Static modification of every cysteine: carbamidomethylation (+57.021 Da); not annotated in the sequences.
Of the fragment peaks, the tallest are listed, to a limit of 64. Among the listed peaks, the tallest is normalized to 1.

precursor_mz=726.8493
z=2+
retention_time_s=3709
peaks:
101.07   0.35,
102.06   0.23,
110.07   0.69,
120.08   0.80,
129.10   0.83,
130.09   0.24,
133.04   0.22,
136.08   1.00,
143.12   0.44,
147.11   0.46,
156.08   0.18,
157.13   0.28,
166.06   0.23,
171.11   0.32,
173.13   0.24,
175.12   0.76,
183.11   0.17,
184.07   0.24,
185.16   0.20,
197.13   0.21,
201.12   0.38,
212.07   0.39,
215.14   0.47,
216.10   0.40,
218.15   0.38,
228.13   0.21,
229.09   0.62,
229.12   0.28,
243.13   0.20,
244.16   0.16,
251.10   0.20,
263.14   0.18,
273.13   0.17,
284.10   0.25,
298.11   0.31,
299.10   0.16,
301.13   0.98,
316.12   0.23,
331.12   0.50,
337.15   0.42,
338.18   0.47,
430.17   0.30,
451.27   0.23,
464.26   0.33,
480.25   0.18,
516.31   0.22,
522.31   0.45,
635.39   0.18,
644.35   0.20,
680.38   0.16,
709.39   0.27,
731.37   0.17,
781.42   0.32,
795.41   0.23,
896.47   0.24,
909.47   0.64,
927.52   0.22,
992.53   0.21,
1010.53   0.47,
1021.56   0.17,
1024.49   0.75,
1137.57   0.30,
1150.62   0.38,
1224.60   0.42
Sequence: NNSLDNCIAIYR (99%)
Modifications: only the fixed ones; Elemental formula: C60H97N19O21S; Calculated mass: 1451.6827 Da; Error: +0.9 ppm; Intensity explained: 33%; Source protein: 5'-3' exoribonuclease 2 (GL50803_00113365, A0A644F697); Residues: 395-406
Explained peaks:
ion	m/z
y1	175.12
y2	338.18
y3	451.27
y4	522.31
y5	635.39
y6	795.41
y7	909.47
y8	1024.49
y9	1137.57
y10	1224.60
b2	229.09
b3	316.12
b2-NH3	212.07
b3-H2O	298.11
b3-NH3	299.10
imm C(cam)	133.04
imm Y	136.08

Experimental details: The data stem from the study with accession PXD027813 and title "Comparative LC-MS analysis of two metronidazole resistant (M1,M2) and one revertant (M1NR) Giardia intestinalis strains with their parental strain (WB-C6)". Organism of origin: Giardia lamblia ATCC 50803. Experimental condition: material: trophozoite cells; medium: TYI-S-33; strain: WB-C6; genotype: parental, metronidazole sensitive. The digest was prepared with trypsin. Acquisition: HCD on Q Exactive Plus.